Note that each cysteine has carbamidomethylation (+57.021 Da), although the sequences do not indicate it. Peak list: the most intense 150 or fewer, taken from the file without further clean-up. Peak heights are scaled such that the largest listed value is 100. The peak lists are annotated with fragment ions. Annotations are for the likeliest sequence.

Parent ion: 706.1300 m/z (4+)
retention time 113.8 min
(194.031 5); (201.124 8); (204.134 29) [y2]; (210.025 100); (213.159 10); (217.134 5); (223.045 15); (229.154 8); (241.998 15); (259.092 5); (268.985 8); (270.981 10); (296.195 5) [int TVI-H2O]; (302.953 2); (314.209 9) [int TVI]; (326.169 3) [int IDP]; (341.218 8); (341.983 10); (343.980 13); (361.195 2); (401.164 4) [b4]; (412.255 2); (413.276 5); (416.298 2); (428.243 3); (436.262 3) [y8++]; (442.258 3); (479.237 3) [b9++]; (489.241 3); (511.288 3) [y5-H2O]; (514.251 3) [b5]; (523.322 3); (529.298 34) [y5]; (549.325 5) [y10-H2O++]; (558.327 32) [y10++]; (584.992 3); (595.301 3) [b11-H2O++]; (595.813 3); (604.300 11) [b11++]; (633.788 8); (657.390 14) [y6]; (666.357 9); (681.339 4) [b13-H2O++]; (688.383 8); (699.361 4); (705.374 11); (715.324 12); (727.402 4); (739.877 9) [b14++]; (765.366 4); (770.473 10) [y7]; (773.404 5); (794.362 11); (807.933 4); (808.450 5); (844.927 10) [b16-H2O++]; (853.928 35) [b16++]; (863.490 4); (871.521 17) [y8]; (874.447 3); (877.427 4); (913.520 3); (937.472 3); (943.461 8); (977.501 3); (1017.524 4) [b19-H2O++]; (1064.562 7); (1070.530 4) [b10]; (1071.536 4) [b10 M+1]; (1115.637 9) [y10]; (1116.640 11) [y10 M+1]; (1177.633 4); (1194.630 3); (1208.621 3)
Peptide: AAEELEKEGIHATVIDPFTIKPLDGK
Certainty: strong, 90%
Modifications: none
Monoisotopic mass: 2820.4909 Da
Mass error: -0.0 ppm
Intensity explained: 42%
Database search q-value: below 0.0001
Taxon: Caenorhabditis elegans
Measured neutral mass: 2820.491 Da
Order not shown by the fragments: A1-E4, E6-G9, A12-V14, I15-D16, P17-F18, P22-D24, G25-K26

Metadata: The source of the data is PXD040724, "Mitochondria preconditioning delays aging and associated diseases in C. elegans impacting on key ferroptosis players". The sample was sourced from Caenorhabditis elegans. Conditions of this sample: material: whole worms; extract: tryptic digest of worm lysate. The enzyme used for digestion was trypsin. Measured on Q Exactive.